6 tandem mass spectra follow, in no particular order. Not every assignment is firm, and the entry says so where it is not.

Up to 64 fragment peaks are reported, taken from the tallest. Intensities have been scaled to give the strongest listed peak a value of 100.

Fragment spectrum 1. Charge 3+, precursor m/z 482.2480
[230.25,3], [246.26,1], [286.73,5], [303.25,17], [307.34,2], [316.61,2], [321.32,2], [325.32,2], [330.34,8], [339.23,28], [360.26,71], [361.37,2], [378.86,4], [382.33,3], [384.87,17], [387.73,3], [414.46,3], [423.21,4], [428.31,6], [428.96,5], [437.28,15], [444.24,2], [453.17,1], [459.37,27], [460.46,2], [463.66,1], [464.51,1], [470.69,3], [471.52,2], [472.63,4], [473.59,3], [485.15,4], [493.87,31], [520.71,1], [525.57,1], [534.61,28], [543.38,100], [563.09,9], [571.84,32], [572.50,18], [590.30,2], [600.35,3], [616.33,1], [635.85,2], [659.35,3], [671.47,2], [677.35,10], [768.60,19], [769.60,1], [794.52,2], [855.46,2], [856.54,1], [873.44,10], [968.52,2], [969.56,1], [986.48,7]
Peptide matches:
* RGDM(+15.99)NSPVLVGGAR (0.99)
Peak assignments: y5^2 at 230.25, y3 at 303.25, b6^2 at 339.23, y4 at 360.26, y4 M+1 at 361.37, b7-H2O^2 at 378.86, y8^2 at 384.87, b7^2 at 387.73, b8^2 at 437.28, y5 at 459.37, y5 M+1 at 460.46, b9^2 at 493.87, b10-H2O^2 at 534.61, b10^2 at 543.38, b11-H2O^2 at 563.09, b11^2 at 571.84, y6 at 572.50, b12^2 at 600.35, b6-H2O at 659.35, y7 at 671.47, b6 at 677.35, y8 at 768.60, y8 M+1 at 769.60, b8 at 873.44, b9 at 986.48

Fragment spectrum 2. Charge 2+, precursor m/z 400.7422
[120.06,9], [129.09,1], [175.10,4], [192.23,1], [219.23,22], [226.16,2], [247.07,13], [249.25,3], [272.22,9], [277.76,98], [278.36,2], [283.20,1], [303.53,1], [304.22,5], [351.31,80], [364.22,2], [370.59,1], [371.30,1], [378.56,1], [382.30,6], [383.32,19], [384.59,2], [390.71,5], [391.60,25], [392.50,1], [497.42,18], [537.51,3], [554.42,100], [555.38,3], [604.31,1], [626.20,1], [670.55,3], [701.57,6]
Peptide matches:
* VFGPKPR (0.99)
Peak assignments: immonium F at 120.06, y1 at 175.10, a2 at 219.23, b2 at 247.07, y4^2 at 249.25, y2 at 272.22, y5^2 at 277.76, b3 at 304.22, y6^2 at 351.31, y3-H2O at 382.30, b4-H2O or y3-NH3 at 383.32, precursor-H2O^2 at 391.60, y4 at 497.42, y5-NH3 at 537.51, y5 at 554.42, y5 M+1 at 555.38, y6 at 701.57

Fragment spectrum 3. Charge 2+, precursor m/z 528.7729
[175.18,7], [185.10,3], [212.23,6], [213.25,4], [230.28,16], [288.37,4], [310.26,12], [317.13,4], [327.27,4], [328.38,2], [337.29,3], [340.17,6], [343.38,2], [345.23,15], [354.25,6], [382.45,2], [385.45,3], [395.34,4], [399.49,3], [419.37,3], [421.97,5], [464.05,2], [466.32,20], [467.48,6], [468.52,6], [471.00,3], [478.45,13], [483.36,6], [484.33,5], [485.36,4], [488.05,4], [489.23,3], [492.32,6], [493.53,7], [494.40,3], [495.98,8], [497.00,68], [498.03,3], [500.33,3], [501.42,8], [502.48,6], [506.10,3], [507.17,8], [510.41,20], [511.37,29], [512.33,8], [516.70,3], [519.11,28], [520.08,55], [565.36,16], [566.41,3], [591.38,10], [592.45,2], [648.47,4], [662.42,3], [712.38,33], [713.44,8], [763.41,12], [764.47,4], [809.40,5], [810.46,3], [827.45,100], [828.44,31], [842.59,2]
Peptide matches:
* TKDFVAM(+15.99)TK (0.99)
Peak assignments: b2-H2O at 212.23, b2 at 230.28, b3-H2O at 327.27, b3 at 345.23, y3 at 395.34, y4 at 466.32, y4 M+1 at 467.48, y8^2 at 478.45, b4 at 492.32, precursor-H2O^2 at 520.08, y5 at 565.36, y5 M+1 at 566.41, b5 at 591.38, b5 M+1 at 592.45, b6 at 662.42, y6 at 712.38, y6 M+1 at 713.44, y7 at 827.45, y7 M+1 at 828.44

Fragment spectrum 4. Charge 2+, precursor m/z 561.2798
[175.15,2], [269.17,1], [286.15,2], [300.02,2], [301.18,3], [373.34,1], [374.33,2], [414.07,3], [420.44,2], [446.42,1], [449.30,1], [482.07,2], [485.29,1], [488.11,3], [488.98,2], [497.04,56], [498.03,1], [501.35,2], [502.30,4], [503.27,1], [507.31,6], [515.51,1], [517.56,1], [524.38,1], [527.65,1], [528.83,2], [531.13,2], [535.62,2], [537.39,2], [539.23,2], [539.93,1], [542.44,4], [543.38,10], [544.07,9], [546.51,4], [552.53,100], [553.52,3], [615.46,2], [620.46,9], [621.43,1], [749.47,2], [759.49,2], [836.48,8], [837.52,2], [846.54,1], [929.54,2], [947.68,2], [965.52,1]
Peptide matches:
* ERSEISGSTR (0.99)
Peak assignments: y9^2 at 497.04, b4 at 502.30, b4 M+1 at 503.27, y5 at 507.31, precursor-H2O^2 at 552.53, y6 at 620.46, y6 M+1 at 621.43, y7 at 749.47, y8 at 836.48, y8 M+1 at 837.52, b9-H2O at 929.54

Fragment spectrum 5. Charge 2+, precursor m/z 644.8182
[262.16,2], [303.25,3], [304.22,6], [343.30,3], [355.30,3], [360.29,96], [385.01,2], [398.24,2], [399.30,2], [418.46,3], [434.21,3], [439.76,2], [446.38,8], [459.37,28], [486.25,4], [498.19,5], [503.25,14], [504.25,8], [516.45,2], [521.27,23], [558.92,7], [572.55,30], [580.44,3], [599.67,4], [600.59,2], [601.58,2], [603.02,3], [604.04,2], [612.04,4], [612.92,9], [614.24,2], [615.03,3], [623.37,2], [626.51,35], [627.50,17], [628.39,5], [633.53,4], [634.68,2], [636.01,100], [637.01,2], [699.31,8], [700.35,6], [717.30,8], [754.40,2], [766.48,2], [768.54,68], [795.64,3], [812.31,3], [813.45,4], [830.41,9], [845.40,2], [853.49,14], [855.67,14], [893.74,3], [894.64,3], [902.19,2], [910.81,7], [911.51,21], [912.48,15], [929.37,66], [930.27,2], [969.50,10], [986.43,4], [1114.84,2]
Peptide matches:
* GDM(+15.99)NSPVLVGGAR (0.99)
Peak assignments: y3 at 303.25, y4-NH3 at 343.30, y4 at 360.29, b4 at 434.21, y5 at 459.37, b5-H2O at 503.25, b5 at 521.27, y11^2 at 558.92, y6 at 572.55, precursor-H2O^2 at 636.01, b7-H2O at 699.31, b7 at 717.30, y8 at 768.54, b8-H2O at 812.31, b8-NH3 at 813.45, b8 at 830.41, y9 at 855.67, b9-H2O at 911.51, b9 at 929.37, b9 M+1 at 930.27, y10 or b10-NH3 at 969.50, b10 at 986.43

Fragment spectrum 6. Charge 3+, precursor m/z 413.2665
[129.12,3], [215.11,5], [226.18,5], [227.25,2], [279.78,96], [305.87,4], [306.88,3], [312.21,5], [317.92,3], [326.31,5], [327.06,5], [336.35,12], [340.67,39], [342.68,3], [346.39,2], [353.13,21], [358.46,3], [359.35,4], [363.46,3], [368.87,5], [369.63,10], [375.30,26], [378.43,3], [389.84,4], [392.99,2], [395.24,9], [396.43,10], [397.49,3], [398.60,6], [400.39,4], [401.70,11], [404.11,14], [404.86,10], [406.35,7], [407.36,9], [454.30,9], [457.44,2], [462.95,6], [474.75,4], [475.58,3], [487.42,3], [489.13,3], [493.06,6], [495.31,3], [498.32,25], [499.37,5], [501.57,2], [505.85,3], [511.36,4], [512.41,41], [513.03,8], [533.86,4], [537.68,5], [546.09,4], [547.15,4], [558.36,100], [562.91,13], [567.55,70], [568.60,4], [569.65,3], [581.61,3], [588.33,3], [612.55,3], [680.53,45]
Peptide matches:
* KLLVILPEANK (0.80)
Peak assignments: y5^2 at 279.78, y6^2 at 336.35, b6^2 at 340.67, precursor-H2O^3 at 407.36, b4 at 454.30, y5 at 558.36, b5 at 567.55, b5 M+1 at 568.60, b6 at 680.53

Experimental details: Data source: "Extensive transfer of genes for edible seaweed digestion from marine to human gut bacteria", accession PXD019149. This sample is of Bacteroides thetaiotaomicron origin. The protein sample was treated with trypsin for digestion. Mass spectrometer LTQ Orbitrap Classic, fragmentation CID. Fragments were measured at unit resolution, so match them within 0.5 m/z.